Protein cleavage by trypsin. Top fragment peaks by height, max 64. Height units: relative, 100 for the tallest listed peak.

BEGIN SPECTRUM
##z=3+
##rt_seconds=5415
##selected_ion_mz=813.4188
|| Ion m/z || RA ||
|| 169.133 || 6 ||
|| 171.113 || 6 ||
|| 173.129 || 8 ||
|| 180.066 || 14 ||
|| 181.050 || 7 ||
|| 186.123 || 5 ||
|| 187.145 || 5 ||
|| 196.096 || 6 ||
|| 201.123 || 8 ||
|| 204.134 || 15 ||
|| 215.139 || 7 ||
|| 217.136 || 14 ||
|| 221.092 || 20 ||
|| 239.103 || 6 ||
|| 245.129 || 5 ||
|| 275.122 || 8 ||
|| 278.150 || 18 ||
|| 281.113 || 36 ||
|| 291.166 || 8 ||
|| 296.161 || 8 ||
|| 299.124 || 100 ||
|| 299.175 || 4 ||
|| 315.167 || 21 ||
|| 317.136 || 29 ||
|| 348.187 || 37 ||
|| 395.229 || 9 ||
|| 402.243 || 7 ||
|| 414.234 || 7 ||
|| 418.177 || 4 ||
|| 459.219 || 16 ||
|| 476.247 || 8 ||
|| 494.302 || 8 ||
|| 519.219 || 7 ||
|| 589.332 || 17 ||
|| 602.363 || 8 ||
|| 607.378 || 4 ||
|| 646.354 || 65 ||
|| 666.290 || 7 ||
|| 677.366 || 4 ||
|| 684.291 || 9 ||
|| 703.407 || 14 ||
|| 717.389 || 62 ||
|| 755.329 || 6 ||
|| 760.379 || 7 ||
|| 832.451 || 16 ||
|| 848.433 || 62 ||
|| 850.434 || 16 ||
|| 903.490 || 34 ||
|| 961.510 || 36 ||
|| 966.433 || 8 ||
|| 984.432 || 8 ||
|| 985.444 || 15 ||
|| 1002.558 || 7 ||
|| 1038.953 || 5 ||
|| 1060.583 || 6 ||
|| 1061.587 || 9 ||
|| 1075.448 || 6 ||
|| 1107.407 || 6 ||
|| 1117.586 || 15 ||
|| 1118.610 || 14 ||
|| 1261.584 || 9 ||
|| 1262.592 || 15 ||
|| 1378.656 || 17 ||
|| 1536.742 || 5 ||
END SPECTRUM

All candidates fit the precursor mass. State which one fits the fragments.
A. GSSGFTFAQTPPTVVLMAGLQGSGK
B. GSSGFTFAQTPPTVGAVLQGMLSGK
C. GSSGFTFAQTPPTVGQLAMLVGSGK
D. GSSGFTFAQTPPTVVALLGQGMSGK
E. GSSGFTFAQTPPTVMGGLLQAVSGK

Best fit: A
Matching the b and y ions to the spectrum gives 14 for A, 7 for B, 8 for C, 8 for D and 8 for E.

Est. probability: 99%
Annotation: 204.134 y2, 291.166 y3, 348.187 y4, 476.247 y5, 589.332 y6, 646.354 y7, 717.389 y8, 848.433 y9, 961.510 y10, 1060.583 y11, 684.291 b7, 755.329 b8, 984.432 b10, 1378.656 b14, 186.123 y2-H2O, 459.219 y5-NH3, 315.167 y7-NH3 2+, 418.177 b5-H2O, 519.219 b6-H2O, 666.290 b7-H2O, 966.433 b10-H2O, 1261.584 b13-H2O, 1262.592 b13-NH3, 171.113 int(GL), 173.129 int(TV-CO), 201.123 int(TV), 217.136 int(LM-CO), 245.129 int(LM), 278.150 int(TPP-H2O), 296.161 int(TPP), 299.175 int(GLQ), 395.229 int(PPTV), 494.302 int(PPTVV), 607.378 int(PPTVVL)